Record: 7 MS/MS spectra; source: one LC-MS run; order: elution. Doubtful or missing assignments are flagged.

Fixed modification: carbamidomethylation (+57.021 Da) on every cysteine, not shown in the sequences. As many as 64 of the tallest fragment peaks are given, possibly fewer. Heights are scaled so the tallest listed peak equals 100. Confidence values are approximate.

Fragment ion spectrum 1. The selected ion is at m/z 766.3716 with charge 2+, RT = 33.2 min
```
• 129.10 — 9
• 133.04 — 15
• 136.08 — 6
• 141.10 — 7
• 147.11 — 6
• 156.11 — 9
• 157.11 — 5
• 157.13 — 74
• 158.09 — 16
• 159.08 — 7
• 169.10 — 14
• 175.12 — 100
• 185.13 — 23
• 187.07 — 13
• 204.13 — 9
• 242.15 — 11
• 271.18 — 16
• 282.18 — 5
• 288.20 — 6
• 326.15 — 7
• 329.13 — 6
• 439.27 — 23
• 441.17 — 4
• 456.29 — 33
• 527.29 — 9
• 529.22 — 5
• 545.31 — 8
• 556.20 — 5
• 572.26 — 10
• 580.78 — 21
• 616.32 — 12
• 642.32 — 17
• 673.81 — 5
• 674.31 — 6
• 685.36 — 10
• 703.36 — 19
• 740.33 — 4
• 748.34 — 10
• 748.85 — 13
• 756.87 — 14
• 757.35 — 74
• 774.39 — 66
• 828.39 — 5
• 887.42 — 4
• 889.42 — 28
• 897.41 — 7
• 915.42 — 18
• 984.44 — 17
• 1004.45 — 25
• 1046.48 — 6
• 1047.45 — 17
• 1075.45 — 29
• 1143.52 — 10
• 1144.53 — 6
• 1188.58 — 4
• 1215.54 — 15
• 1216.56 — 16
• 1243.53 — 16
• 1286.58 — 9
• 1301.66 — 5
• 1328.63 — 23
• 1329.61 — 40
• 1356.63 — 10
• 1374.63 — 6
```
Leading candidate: AIGERDDASCPALR via the M+1 peak [almost certain]
Modifications: only the fixed ones
Monoisotopic mass: 1529.7256 Da
Matched intensity: 80%
Observed mass: 1530.729 Da (M+1 peak)
Matched peaks: y1+ 175.12, y2+ 288.20, y4+ 456.29, y5+ 616.32, y6+ 703.36, y7+ 774.39, y8+ 889.42, y9+ 1004.45, y10++ 580.78, y12++ 673.81, b2+ 185.13, b3+ 242.15, b5+ 527.29, b6+ 642.32, b7+ 757.35, b8+ 828.39, b9+ 915.42, b10+ 1075.45, b12+ 1243.53, b13+ 1356.63, y1-H2O+ 157.11, y1-NH3+ 158.09, y2-NH3+ 271.18, y4-NH3+ 439.27, y10-NH3+ 1143.52, y10-NH3++ 572.26, b7-NH3+ 740.33, b9-H2O+ 897.41, b10-H2O++ 529.22, a2+ 157.13, a9+ 887.42, a10+ 1047.45, a12+ 1215.54, a13+ 1328.63, parent-H2O++ 756.87, internal PA-CO 141.10, internal AS 159.08, internal PA 169.10, internal GE 187.07, internal PAL 282.18, internal CPA 329.13, imm. C(cam) 133.04, y12++ iso1 674.31

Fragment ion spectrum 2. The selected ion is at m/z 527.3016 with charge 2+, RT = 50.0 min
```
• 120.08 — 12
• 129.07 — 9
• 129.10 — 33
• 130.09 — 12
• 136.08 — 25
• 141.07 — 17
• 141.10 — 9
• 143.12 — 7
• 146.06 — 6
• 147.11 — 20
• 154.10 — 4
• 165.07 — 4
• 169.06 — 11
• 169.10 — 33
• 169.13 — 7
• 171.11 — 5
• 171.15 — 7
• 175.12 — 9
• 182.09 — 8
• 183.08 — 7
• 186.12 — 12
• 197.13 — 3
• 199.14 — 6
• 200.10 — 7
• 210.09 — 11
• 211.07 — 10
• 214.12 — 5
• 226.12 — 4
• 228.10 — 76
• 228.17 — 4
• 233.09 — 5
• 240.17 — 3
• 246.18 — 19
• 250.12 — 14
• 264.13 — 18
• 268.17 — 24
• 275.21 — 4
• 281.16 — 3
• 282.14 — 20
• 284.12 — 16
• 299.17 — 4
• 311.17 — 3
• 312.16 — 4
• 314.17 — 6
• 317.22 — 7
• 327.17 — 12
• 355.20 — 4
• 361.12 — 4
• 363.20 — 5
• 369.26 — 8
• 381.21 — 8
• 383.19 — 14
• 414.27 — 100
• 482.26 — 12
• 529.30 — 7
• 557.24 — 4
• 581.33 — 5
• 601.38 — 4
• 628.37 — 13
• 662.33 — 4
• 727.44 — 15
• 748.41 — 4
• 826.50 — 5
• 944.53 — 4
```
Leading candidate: (ac)-ANVVVDPAVK [more likely than not]
Observed mass: 1052.589 Da
Matched peaks: y1+ 147.11, y2+ 246.18, y3+ 317.22, y4+ 414.27, y5+ 529.30, y6+ 628.37, y7+ 727.44, b2+ 228.10, b3+ 327.17, y1-H2O+ 129.10, y1-NH3+ 130.09, y2-H2O+ 228.17, b2-H2O+ 210.09, b2-NH3+ 211.07, a2+ 200.10, a3+ 299.17, internal PA-CO 141.10, internal AV-CO 143.12, internal PA 169.10, internal AV 171.11, internal VV-CO 171.15, internal NV-CO 186.12, internal VV 199.14, internal NV 214.12, internal PAV 268.17, internal DPA 284.12, internal VDP 312.16, internal VVD 314.17, internal VDPA 383.19

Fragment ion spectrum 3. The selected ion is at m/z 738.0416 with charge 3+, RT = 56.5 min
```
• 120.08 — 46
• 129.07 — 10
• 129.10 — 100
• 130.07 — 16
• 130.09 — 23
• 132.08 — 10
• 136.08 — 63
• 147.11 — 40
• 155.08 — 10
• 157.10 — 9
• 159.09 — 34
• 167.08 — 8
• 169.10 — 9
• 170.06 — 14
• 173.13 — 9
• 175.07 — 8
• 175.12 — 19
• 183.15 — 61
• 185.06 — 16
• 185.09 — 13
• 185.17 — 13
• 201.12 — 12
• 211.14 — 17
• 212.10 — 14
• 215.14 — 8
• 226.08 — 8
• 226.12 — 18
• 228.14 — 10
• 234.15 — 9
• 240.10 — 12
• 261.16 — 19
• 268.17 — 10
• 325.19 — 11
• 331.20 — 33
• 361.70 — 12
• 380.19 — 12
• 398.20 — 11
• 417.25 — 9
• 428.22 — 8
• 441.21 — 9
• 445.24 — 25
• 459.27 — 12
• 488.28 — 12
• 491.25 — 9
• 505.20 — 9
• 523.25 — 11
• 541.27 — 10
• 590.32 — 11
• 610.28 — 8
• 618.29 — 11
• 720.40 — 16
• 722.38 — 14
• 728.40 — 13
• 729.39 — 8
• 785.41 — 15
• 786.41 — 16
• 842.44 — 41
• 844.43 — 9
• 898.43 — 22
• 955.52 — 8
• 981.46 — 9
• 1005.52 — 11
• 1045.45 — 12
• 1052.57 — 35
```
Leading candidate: DSGPALKDNM(ox)IPIGGPSVNPSK via the M+2 peak [highly likely]
Modifications: oxidation on M10
Monoisotopic mass: 2209.1049 Da
Matched intensity: 46%
Observed mass: 2211.103 Da (M+2 peak)
Matched peaks: y1+ 147.11, y2+ 234.15, y3+ 331.20, y4+ 445.24, y7+ 728.40, y8+ 785.41, y9+ 842.44, y10+ 955.52, y11+ 1052.57, b6+ 541.27, b9+ 898.43, y1-H2O+ 129.10, y1-NH3+ 130.09, y3-H2O++ 157.10, b2-H2O+ 185.06, b6-H2O+ 523.25, b10-CH4SO+ 981.46, a2+ 175.07, internal GGP 212.10, internal GPA 226.12, internal IGG 228.14, internal PIG 268.17, internal PIGG 325.19, internal KDNM(ox) 505.20, y8+ iso1 786.41

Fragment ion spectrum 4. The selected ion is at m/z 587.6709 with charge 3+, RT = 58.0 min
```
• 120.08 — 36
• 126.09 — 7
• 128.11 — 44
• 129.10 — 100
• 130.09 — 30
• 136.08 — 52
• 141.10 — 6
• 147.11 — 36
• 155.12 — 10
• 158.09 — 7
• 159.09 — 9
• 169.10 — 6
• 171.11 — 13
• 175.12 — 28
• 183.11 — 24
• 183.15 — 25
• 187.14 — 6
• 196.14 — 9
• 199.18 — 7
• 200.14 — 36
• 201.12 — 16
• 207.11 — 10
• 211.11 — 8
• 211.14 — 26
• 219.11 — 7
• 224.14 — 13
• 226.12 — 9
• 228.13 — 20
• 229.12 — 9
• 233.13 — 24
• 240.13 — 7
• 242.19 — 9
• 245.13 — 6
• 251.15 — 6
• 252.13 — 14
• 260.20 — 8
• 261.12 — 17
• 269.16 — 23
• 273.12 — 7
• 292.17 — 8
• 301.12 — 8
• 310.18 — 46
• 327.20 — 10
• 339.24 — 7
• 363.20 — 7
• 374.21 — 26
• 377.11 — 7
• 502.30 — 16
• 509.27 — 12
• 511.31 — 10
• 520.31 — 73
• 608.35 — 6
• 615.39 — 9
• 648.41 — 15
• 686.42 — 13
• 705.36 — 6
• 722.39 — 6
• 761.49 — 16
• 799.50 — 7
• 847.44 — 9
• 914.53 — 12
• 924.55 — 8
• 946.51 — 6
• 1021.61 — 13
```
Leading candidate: (ac)-INKEVNPYLKPIYK [more likely than not] or INK(ac)EVNPYLKPIYK [less likely]
Same sequence; the site is what is uncertain.
Observed mass: 1759.991 Da
Matched peaks, taking the likeliest candidate: y1+ 147.11, y2+ 310.18, y4+ 520.31, y5+ 648.41, y6+ 761.49, y7+ 924.55, y8+ 1021.61, y8++ 511.31, y1-H2O+ 129.10, y1-NH3+ 130.09, y2-H2O+ 292.17, y4-H2O+ 502.30, b2-H2O+ 252.13, b4-H2O+ 509.27, b5-H2O+ 608.35, b6-H2O+ 722.39, a1+ 128.11, internal LKP 339.24, internal PYL 374.21, imm. Y 136.08

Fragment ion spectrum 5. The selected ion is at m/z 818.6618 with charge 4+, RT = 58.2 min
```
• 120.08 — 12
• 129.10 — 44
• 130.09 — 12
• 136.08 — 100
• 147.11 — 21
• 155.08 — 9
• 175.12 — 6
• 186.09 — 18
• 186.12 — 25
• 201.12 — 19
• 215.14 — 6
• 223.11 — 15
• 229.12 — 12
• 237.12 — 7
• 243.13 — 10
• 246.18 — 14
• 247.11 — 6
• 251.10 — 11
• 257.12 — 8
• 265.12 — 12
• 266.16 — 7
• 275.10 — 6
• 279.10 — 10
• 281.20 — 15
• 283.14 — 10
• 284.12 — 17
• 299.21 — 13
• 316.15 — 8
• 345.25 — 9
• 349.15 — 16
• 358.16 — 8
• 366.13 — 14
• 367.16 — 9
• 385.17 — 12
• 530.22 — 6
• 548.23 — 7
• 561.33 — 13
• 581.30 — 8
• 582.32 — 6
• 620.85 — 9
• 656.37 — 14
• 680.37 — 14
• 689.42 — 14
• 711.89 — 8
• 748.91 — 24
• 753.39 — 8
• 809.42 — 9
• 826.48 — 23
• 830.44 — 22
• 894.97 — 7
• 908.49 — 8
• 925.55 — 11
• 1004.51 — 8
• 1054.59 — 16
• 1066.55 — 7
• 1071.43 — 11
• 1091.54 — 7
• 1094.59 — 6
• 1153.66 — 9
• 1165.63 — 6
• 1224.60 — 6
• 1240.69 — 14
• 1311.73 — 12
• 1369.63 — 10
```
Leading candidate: GKLPGETYSASYDLEYGQASVEVHKTDVVK via the M+1 peak [almost certain]
Modifications: none
Monoisotopic mass: 3269.6092 Da
Matched intensity: 84%
Observed mass: 3270.618 Da (M+1 peak)
Matched peaks: y1+ 147.11, y2+ 246.18, y3+ 345.25, y5+ 561.33, y6+ 689.42, y7+ 826.48, y8+ 925.55, y9+ 1054.59, y10+ 1153.66, y11+ 1240.69, y11++ 620.85, y12+ 1311.73, y12++ 656.37, y14++ 748.91, y15++ 830.44, y16++ 894.97, b2+ 186.12, b3+ 299.21, b6+ 582.32, b10+ 1004.51, b11+ 1091.54, b13+ 1369.63, y1-H2O+ 129.10, y1-NH3+ 130.09, y13-NH3++ 711.89, b3-H2O+ 281.20, internal PG 155.08, internal GQ 186.09, internal DL-CO 201.12, internal LE-CO 215.14, internal YS-CO 223.11, internal DL 229.12, internal TY-CO 237.12, internal LE 243.13, internal TY-H2O 247.11, internal YS 251.10, internal GQA 257.12, internal TY 265.12, internal HK 266.16, internal YD 279.10, internal PGE 284.12, internal SVE 316.15, internal YGQ 349.15, internal DLE 358.16, internal SYD 366.13, internal PGET 385.17, internal PGETY 548.23, imm. Y 136.08

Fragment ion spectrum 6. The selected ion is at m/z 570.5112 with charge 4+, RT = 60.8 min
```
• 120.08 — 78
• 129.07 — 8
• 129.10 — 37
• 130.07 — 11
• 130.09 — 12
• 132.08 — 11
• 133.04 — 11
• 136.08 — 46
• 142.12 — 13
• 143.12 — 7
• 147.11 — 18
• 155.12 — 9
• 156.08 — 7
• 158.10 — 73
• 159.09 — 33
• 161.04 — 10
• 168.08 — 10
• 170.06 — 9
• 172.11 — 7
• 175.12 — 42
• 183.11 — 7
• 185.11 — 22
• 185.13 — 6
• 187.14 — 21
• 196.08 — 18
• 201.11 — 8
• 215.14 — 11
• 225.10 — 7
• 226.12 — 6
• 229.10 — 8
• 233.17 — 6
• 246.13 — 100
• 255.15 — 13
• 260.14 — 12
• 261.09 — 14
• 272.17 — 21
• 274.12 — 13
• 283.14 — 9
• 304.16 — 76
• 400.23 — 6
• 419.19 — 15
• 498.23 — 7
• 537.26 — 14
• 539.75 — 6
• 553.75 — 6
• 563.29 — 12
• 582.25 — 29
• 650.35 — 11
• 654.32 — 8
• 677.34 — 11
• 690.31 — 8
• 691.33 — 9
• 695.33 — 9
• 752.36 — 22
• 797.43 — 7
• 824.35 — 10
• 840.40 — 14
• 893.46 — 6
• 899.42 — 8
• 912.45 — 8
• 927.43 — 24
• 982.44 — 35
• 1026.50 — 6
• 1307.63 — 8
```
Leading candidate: CIPSHFMHSPGQFGLYDER via the M+1 peak [highly likely]
Modifications: only the fixed ones
Monoisotopic mass: 2277.0095 Da
Matched intensity: 41%
Observed mass: 2278.016 Da (M+1 peak)
Matched peaks: y1+ 175.12, y2+ 304.16, y3+ 419.19, y4+ 582.25, y5+ 695.33, y6+ 752.36, y7+ 899.42, b2+ 274.12, a1+ 133.04, a2+ 246.13, internal SH 225.10, internal PGQ 283.14, imm. F 120.08, imm. Y 136.08

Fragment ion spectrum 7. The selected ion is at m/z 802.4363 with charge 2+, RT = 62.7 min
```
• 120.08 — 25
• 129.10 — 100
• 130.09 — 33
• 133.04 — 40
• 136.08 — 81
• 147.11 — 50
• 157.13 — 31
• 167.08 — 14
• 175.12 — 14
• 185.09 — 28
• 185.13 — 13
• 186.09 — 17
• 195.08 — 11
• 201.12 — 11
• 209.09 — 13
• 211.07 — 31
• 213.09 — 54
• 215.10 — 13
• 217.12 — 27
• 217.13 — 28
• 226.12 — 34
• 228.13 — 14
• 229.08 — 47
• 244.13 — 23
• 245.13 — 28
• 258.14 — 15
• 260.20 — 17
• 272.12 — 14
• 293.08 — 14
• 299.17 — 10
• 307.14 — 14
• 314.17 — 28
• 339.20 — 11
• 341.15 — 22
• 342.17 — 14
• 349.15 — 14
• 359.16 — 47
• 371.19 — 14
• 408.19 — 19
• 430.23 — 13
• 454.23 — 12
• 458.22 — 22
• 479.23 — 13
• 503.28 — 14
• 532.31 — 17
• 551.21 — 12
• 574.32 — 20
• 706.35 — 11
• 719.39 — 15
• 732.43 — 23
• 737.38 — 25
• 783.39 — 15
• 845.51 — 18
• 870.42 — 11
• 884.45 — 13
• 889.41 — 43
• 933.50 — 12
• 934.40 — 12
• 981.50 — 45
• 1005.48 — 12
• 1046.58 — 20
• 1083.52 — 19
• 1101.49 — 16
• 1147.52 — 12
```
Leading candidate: DKDVVINANMEIIK via the M+2 peak [more likely than not]
Observed mass: 1602.858 Da (M+2 peak)
Matched peaks: y1+ 147.11, y2+ 260.20, b2+ 244.13, b3+ 359.16, b4+ 458.22, y1-H2O+ 129.10, y1-NH3+ 130.09, b2-H2O+ 226.12, b3-H2O+ 341.15, b10-NH3+ 1083.52, a4+ 430.23

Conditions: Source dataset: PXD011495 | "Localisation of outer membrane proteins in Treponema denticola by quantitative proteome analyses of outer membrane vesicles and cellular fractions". Taxon: Treponema denticola ATCC 35405. Experimental condition: strain: ATCC 35405. The digesting enzyme was trypsin. The peptide ions were fragmented by HCD; the mass spectrometer was Q Exactive.